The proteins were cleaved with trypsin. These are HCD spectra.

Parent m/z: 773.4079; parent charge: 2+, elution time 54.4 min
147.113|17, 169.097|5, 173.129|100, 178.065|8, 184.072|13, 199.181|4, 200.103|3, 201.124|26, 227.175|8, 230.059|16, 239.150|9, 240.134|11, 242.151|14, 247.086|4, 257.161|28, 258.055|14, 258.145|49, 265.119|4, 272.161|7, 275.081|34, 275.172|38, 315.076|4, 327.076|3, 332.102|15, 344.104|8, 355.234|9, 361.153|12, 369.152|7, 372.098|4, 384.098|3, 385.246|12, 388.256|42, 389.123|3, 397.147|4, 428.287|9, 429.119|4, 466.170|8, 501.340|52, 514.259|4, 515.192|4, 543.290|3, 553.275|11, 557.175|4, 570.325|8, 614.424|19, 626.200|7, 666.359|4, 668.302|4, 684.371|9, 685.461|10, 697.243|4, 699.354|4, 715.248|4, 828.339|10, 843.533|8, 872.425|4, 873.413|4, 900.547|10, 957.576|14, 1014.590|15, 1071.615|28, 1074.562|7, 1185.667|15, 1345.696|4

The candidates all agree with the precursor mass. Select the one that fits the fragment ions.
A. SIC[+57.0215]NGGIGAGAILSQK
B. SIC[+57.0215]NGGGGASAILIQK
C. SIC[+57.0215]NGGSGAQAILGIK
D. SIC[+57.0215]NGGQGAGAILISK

B, SIC[+57.0215]NGGGGASAILIQK.

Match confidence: 99%
Fragment matches:
- 173.13: a2
- 501.34: y4
- 258.15: y2-NH3
- 388.26: y3
- 275.17: y2
- 275.08: internal C[+57.0215]N
- 257.16: y2-H2O
- 1071.62: y12
- 201.12: b2
- 614.42: y5
- 147.11: y1
- 1014.59: y11
- 332.10: internal C[+57.0215]NG
- 1185.67: y13
- 242.15: internal IQ
- 957.58: y10
- 361.15: b3
- 385.25: internal SAIL
- 685.46: y6
- 900.55: y9
- 355.23: internal LIQ
- 227.18: internal IL
- 843.53: y8
- 272.16: internal SAI
- 247.09: internal C[+57.0215]N-CO
- 515.19: b5-NH3
- 199.18: internal IL-CO
- 1345.70: y14
- 389.12: internal C[+57.0215]NGG